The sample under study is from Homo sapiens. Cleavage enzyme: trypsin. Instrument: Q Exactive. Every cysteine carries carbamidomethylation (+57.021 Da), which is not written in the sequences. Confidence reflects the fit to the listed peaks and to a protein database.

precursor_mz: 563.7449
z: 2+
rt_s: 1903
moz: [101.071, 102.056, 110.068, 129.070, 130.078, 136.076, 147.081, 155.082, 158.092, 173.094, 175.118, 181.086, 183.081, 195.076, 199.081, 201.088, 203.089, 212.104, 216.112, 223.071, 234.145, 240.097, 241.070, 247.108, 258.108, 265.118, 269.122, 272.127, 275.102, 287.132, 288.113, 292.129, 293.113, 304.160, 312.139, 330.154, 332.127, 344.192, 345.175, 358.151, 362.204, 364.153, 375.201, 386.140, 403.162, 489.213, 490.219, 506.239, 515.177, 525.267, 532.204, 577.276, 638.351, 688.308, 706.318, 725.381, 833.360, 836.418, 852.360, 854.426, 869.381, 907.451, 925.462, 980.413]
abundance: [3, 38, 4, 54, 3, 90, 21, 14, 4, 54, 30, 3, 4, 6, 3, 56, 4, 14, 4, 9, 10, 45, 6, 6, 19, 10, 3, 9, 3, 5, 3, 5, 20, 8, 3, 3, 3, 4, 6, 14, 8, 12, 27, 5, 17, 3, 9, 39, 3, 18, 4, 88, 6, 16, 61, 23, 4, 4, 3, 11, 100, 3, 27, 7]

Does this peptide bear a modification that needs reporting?
No.

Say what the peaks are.
175.118 is y1 +R; 304.160 is y2 +E; 375.201 is y3 +A; 506.239 is y4 +M; 577.276 is y5 +A; 706.318 is y6 +E; 869.381 is y7 +Y; 258.108 is b2 +EQ; 158.092 is y1-NH3; 287.132 is y2-NH3; 489.213 is y4-NH3; 688.308 is y6-H2O; 852.360 is y7-NH3; 980.413 is y8-NH3; 490.219 is y8-H2O++; 240.097 is b2-H2O; 403.162 is b3-H2O; 532.204 is b4-H2O; 102.056 is a1; 265.118 is int YE-CO; 275.102 is int YE-H2O; 292.129 is int QY; 293.113 is int YE; 332.127 is int EAM; 364.153 is int YEA; 101.071 is immonium Q; 136.076 is immonium Y

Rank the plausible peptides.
{"EQYEAMAER": "high, 99%"}
Probably mixed in: AEAESLYQSK, charge 2, m/z 563.27; its peaks: 201.088 is b2; 234.145 is y2; 362.204 is y3; 525.267 is y4; 638.351 is y5; 725.381 is y6; 854.426 is y7; 925.462 is y8